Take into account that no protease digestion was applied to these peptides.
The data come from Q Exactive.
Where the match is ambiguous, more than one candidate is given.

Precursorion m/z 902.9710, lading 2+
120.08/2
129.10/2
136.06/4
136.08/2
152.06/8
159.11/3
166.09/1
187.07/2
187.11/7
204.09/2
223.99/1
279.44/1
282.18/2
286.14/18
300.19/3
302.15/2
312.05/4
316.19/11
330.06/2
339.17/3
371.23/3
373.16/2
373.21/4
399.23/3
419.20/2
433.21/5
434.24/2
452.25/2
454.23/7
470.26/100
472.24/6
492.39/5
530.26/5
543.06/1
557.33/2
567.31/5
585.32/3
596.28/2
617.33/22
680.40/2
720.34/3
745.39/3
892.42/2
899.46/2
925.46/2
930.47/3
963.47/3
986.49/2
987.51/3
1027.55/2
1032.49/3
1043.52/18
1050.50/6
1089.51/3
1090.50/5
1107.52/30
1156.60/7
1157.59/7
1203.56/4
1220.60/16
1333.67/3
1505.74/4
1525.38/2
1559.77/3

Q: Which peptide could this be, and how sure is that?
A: SVLGDILGSAM[Oxidation]RNTQNL
ID confidence: 99%
Also possible: n/a

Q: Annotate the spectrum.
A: 159.11 -> a2, 187.11 -> b2, 282.18 -> b3-H2O, 286.14 -> int LGD, 300.19 -> b3, 371.23 -> int ILGS, 399.23 -> int LGDI, 454.23 -> b5-H2O, 472.24 -> b5, 557.33 -> a6, 567.31 -> b6-H2O, 585.32 -> b6, 680.40 -> b7-H2O, 745.39 -> y6, 892.42 -> y7, 963.47 -> y8, 1032.49 -> y9-H2O, 1043.52 -> y10-CH4SO, 1050.50 -> y9, 1089.51 -> y10-H2O, 1090.50 -> y10-NH3, 1107.52 -> y10, 1156.60 -> y11-CH4SO, 1203.56 -> y11-NH3, 1220.60 -> y11, 1333.67 -> y12, 1505.74 -> y14, 1559.77 -> b15

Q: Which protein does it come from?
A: Alpha-2-macroglobulin (A2M, Q7SIH1, Bos taurus), residues 986 to 1002.